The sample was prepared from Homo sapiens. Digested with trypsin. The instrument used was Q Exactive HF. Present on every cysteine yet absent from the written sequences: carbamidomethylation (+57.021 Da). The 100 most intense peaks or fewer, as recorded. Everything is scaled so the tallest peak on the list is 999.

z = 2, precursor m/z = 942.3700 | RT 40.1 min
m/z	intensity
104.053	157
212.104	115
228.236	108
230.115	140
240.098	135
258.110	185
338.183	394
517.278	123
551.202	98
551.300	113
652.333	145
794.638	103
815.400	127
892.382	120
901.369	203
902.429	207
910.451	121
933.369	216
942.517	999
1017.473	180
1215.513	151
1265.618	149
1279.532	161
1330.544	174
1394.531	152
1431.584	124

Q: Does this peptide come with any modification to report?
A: Yes; oxidation on M7.

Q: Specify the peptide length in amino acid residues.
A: 15 amino acid residues.

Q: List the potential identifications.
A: QEMTDDM(+15.99)DSYTNVYR [90%]

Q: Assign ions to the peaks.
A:
m/z 104.053: immonium M
m/z 230.115: a2
m/z 240.098: b2-H2O
m/z 258.110: b2
m/z 338.183: y2
m/z 551.300: y4
m/z 652.333: y5
m/z 815.400: y6
m/z 902.429: y7
m/z 933.369: precursor-H2O++
m/z 1017.473: y8
m/z 1279.532: y10
m/z 1394.531: y11

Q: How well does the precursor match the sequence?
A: -5.0 ppm, based on a calculated m/z of 942.3747.

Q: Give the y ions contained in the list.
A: y2, y4, y5, y6, y7, y8, y10 and y11.